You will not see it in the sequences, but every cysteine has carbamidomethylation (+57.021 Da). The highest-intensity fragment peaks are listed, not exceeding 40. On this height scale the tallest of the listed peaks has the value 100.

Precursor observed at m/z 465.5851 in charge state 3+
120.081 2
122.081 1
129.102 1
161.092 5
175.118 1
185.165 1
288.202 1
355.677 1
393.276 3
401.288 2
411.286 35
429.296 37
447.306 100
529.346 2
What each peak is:
175.12 y1
288.20 y2
401.29 y3
529.35 y4
Peptide call: GSVDHELQQIIR (good)
PTMs: none
Chemical formula: C59H99N19O20
Share of listed intensity explained: 3%
Bonds covered: 4 of 11
Source protein: Membrane-associated guanylate kinase, WW and PDZ domain-containing protein 2 (MAGI2, Q86UL8)
Taxon: Homo sapiens

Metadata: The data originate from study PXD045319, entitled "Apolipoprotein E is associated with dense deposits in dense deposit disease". The sample analysed here came from Homo sapiens. The sample: material: laser-microdissected glomeruli (FFPE kidney biopsy). The protease here was trypsin.